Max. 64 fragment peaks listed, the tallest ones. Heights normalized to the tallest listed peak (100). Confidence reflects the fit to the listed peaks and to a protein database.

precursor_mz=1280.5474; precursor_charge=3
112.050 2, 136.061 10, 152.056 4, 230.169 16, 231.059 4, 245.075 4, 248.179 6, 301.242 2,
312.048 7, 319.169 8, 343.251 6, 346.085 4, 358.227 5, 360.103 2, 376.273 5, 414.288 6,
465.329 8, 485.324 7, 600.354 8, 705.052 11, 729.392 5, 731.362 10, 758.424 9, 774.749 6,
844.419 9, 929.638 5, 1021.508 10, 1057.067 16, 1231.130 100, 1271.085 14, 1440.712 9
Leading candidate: no reliable match
Neutral mass: 3838.620 Da

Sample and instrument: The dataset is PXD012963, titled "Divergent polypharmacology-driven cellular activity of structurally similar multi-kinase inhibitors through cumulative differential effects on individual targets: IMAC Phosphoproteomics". Sample source (organism): Homo sapiens. Conditions of this sample: strain: NCI-H1155; material: cells; health: lung cancer cell line; dose: 1 µM; time: 3 h; extract: IMAC phosphopeptide enrichment; tmt channels: DMSO vehicle, foretinib, cabozantinib (duplicates each). The peptides result from digestion with trypsin. Analysis was carried out on Q Exactive.